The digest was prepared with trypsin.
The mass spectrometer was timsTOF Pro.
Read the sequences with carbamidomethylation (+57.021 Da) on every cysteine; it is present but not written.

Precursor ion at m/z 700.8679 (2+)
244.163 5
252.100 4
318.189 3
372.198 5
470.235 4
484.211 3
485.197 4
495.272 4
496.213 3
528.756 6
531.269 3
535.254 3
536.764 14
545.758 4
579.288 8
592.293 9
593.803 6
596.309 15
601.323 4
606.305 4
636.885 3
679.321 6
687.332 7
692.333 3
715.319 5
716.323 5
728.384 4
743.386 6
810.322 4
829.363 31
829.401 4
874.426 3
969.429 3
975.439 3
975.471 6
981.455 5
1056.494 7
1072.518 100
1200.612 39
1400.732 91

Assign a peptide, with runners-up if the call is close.
SLKPTMFTHNPK
Assignment confidence: confident
Other possibilities: none

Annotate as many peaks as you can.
[(244.163, "y2"), (495.272, "y4"), (596.309, "y5"), (743.386, "y6"), (372.198, "y6 2+"), (874.426, "y7"), (975.471, "y8"), (1072.518, "y9"), (536.764, "y9 2+"), (1200.612, "y10"), (579.288, "b10 2+"), (592.293, "y10-NH3 2+"), (1400.732, "parent"), (715.319, "internal PTMFTH")]

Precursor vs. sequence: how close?
-5.0 ppm, based on a calculated m/z of 700.8714.

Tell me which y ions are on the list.
y2, y4, y5, y6, y7, y8, y9 and y10.

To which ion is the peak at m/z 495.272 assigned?
m/z 495.272 is y4: the last 4 residues (HNPK), charge 1+.

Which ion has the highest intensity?
Ion: y9. m/z: 1072.518. Corresponds to the last 9 residues (PTMFTHNPK), charge 1+.